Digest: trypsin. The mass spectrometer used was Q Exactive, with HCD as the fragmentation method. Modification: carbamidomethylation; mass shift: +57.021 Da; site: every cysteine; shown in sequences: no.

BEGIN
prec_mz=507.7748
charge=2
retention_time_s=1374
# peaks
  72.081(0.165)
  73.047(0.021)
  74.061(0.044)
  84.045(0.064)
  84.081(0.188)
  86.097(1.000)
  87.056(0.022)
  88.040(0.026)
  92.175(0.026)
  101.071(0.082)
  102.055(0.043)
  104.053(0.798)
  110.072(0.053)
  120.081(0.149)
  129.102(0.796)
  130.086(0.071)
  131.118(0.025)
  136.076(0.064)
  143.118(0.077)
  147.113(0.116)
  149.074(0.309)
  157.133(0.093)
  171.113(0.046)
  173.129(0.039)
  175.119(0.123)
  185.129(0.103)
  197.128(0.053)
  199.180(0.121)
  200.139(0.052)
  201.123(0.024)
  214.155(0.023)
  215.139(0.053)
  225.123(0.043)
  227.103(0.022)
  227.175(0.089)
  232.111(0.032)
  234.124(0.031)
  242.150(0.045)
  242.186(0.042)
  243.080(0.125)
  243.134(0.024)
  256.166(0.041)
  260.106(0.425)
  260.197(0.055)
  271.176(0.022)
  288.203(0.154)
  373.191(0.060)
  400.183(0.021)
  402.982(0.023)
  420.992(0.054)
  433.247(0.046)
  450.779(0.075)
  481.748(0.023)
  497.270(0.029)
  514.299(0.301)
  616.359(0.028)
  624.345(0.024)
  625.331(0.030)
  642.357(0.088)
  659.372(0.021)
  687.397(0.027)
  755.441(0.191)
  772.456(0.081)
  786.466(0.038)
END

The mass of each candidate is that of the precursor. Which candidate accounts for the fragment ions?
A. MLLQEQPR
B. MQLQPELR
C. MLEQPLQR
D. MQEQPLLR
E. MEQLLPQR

B = MQLQPELR. The b and y ions that match come to 1 for A, 7 for B, 1 for C, 4 for D and 1 for E.

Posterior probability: 0.99
Peak annotations: 84.045 (immonium E-H2O), 86.097 (immonium L/I), 101.071 (immonium Q), 102.055 (immonium E), 104.053 (immonium M), 175.119 (y1), 214.155 (internal QL-CO), 215.139 (internal EL-CO), 225.123 (internal EL-H2O), 227.103 (internal PE), 232.111 (a2), 242.150 (internal QL), 243.080 (b2-NH3), 243.134 (internal EL), 260.106 (b2), 271.176 (y2-NH3), 288.203 (y2), 373.191 (b3), 433.247 (y7-H2O^2), 497.270 (y4-NH3), 514.299 (y4), 624.345 (y5-H2O), 625.331 (y5-NH3), 642.357 (y5), 755.441 (y6)